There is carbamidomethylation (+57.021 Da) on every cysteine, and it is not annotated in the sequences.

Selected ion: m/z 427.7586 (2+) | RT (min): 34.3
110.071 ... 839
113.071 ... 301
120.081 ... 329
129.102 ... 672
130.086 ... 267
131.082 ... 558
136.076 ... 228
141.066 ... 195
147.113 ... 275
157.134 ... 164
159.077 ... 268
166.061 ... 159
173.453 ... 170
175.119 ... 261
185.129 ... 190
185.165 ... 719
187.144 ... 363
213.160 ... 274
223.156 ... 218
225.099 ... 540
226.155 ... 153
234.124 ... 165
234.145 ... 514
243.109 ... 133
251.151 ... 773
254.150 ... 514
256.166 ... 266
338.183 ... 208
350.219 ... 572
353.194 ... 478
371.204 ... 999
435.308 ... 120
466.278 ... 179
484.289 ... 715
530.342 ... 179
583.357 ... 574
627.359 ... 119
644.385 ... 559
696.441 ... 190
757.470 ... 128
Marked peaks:
147.113: y1 +K
234.145: y2 +S
371.204: y3 +H
484.289: y4 +L
583.357: y5 +V
696.441: y6 +L
159.077: b2 +GT
129.102: y1-H2O
130.086: y1-NH3
353.194: y3-H2O
466.278: y4-H2O
141.066: b2-H2O
254.150: b3-H2O
131.082: a2
185.165: internal LV-CO
213.160: internal LV
223.156: internal LH-CO
225.099: internal HS
251.151: internal LH
338.183: internal LHS
350.219: internal VLH
110.071: immonium H
Sequence: GTLVLHSK
Match confidence: confident
Modifications: none
Chemical formula: C38H67N11O11
Explained intensity: 73%
Bond coverage: 6 of 7
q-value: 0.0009
Protein: Peptidase S8/S53 domain-containing protein (HMPREF0397_0100, D5RA65)
Taxon: Fusobacterium nucleatum
Order not shown by the fragments: G1-T2

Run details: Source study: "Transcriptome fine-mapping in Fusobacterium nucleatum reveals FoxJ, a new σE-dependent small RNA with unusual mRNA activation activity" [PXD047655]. The sample was taken from Fusobacterium nucleatum subsp. nucleatum ATCC 23726. Digestion of the proteins employed trypsin. Which instrument and fragmentation? Orbitrap Fusion and HCD.